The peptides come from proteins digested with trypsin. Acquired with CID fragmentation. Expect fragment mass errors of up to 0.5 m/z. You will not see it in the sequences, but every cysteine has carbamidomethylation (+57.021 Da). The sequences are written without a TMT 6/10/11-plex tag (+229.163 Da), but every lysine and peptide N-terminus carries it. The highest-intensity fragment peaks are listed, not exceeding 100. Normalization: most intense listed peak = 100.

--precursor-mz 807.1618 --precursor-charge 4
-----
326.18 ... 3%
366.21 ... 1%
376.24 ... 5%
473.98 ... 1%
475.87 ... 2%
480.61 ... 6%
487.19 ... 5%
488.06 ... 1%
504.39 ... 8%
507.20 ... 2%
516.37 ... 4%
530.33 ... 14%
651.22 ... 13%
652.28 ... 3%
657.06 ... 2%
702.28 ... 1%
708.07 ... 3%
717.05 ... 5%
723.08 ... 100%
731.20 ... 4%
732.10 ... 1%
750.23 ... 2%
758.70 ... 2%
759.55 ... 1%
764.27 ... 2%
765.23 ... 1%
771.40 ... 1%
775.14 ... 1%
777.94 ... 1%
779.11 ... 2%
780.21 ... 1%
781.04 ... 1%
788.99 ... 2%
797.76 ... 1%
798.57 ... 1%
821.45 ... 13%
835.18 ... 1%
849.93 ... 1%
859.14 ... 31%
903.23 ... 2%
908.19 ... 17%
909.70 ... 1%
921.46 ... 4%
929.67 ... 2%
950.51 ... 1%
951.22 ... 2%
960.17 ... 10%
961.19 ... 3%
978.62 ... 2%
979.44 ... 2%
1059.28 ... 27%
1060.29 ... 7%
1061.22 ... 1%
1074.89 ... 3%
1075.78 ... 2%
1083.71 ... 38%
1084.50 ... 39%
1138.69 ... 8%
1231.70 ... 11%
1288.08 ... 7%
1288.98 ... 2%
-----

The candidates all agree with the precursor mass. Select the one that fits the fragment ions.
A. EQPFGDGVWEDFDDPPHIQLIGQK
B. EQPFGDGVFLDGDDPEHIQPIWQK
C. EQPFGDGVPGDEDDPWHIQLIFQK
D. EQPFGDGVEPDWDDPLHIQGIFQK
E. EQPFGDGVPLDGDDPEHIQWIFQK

EQPFGDGVPLDGDDPEHIQWIFQK, option E.

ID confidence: secure
Interpreted peaks: y(1) at 376.24, y(2) at 504.39, y(3) at 651.22, y(3)(2+) at 326.18, y(4) at 764.27, y(13)(2+) at 921.46, y(16)(2+) at 1084.50, y(16)(3+) at 723.08, b(4) at 731.20, b(7) at 960.17, b(7)(2+) at 480.61, b(8) at 1059.28, b(8)(2+) at 530.33, b(19)(2+) at 1138.69, b(20)(2+) at 1231.70, b(21)(2+) at 1288.08, y(3) iso1 at 652.28, b(4) iso1 at 732.10, y(4) iso1 at 765.23, b(7) iso1 at 961.19, b(8) iso1 at 1060.29